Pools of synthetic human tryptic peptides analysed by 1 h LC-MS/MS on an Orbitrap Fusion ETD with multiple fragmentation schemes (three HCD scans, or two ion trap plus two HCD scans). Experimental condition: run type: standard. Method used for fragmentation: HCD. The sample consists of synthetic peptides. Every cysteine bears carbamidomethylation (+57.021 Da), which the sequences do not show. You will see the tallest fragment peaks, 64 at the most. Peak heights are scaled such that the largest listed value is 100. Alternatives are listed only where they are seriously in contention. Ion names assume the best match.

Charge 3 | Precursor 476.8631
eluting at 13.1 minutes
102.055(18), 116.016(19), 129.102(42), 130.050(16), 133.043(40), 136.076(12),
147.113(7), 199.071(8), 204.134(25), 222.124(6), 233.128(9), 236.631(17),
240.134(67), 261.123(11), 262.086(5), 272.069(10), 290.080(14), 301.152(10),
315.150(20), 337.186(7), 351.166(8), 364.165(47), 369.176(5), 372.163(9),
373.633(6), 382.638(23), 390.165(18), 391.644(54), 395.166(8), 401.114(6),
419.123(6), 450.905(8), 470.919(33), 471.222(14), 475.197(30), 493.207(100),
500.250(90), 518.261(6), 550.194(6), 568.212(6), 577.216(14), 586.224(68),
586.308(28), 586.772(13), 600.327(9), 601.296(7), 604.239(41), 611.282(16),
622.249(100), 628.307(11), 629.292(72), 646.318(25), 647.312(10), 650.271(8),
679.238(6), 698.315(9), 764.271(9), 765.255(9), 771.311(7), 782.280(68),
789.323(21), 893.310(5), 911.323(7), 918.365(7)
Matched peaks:
- 147.113: y1 +K
- 204.134: y2 +G
- 364.165: y3 +C
- 493.207: y4 +E
- 622.249: y5 +E
- 782.280: y6 +C
- 391.644: y6++
- 911.323: y7 +E
- 586.224: y9++ +PY
- 650.271: y10++ +K
- 518.261: b4
- 129.102: y1-H2O
- 475.197: y4-H2O
- 604.239: y5-H2O
- 764.271: y6-H2O
- 765.255: y6-NH3
- 382.638: y6-H2O++
- 893.310: y7-H2O
- 577.216: y9-H2O++
- 240.134: b2-H2O
- 337.186: b3-H2O
- 500.250: b4-H2O
- 629.292: b5-H2O
- 315.150: b5-H2O++
- 789.323: b6-H2O
- 395.166: b6-H2O++
- 918.365: b7-H2O
- 102.055: a1
- 233.128: int. PY-CO
- 261.123: int. PY
- 262.086: int. EC-CO
- 272.069: int. EC-H2O
- 290.080: int. EC
- 390.165: int. PYE
- 401.114: int. ECE-H2O
- 419.123: int. ECE
- 550.194: int. PYEC
- 679.238: int. PYECE
- 133.043: C(cam) immonium
- 136.076: Y immonium
Ranking:
1. EKPYECEECGK, probability 99%
Formula: C58H89N15O23S2
Monoisotopic mass: 1427.5697 Da
Explained intensity: 79%
Bonds covered: 9 of 10
Neutral mass: 1427.567 Da
Residues the ladder does not order: P3-Y4